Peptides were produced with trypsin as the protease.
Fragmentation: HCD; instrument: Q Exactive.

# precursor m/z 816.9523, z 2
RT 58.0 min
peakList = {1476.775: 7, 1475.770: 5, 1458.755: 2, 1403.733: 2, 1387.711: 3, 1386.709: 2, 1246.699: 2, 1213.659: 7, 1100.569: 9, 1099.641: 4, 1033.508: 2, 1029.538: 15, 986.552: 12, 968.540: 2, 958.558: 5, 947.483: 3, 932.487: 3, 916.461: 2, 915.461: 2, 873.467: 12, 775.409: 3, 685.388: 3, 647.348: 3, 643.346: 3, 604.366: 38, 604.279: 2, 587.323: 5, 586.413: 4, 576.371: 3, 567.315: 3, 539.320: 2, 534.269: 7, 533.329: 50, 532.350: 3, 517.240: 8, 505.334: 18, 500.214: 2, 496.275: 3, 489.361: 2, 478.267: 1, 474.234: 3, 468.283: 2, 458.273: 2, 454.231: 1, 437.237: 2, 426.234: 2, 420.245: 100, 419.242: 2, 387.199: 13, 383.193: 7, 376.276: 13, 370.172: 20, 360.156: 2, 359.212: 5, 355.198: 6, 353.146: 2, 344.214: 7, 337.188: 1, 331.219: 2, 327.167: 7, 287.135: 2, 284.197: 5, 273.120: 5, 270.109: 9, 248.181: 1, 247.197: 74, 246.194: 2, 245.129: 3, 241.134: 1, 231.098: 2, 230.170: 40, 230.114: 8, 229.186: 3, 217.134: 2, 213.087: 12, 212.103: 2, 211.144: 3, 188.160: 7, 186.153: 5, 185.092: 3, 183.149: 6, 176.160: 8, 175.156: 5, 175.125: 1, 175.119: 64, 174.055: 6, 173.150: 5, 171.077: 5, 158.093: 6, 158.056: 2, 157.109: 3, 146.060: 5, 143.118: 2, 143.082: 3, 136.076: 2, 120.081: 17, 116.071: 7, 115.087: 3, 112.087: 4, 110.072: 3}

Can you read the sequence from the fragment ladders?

Neutral mass 1631.890 Da (precursor m/z 816.9523, 2+).

Reading from the C-terminal end, the y series starts at water plus a proton (19.018):
y1 175.119: +156.101 = R
y3 387.199: +212.080 = possibly D + P (order not shown)
y4 534.269: +147.070 = F
y5 647.348: +113.079 = L/I
y? 932.487: +285.139 = possibly E + R, or V + W (order not shown)
y? 1029.538: +97.051 = P
y? 1100.569: +71.031 = A
y? 1213.659: +113.090 = L/I
The last y ion falls 419.24 short of MH+, which corresponds to W(+3.99) with the terminal +229.16

The b-ion series, read from the N-terminus, with a start of 1.007 (one proton):
b1 420.245: +419.238 = W(+3.99) with the terminal +229.16
b2 533.329: +113.084 = L/I
b3 604.366: +71.037 = A
b? 873.467: +269.101 = an unread stretch
b? 986.552: +113.085 = L/I
b? 1099.641: +113.089 = L/I
b? 1246.699: +147.058 = F
End of the b ladder to MH+ - H2O: 368.19 = an unread stretch

Joining the ladders at b 873.467 and y 932.487: 172.05 = possibly D + G (order not shown)

Putting the steps together: [+229.1629]-W[+3.9949]LAP[gap 172.05]LLF[gap 212.080]R. This is not a full sequence. L = Leu or Ile.

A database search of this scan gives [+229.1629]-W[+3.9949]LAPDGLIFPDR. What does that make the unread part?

172.05 Da is DG, whose residues add up to 172.048.
212.080 Da is PD, whose residues add up to 212.080.
The peptide's calculated mass is 1631.887 Da.

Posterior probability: 0.90
Peak annotations: 420.25 b1, 175.12 y1, 533.33 b2, 230.17 whole tag, 604.37 b3, 370.17 y3-NH3, 505.33 a2, 120.08 imm F, 1029.54 y9, 387.20 y3, 213.09 internal PD, 873.47 b6, 986.55 b7, 1100.57 y10, 270.11 internal PDG, 517.24 y4-NH3, 383.19 internal PDGL, 534.27 y4, 1213.66 y11, 158.09 y1-NH3, 284.20 internal GLI, 958.56 a7, 273.12 y2-NH3, 112.09 imm R-NH3, 1099.64 b8, 157.11 y1-H2O, 496.28 internal PDGLI, 576.37 a3, 185.09 internal PD-CO, 647.35 y5, 643.35 internal PDGLIF, 245.13 internal FP, 932.49 y8, 217.13 internal FP-CO, 916.46 y8-NH3 13C, 360.16 internal FPD, 915.46 y8-NH3, 1246.70 b9, 968.54 b7-H2O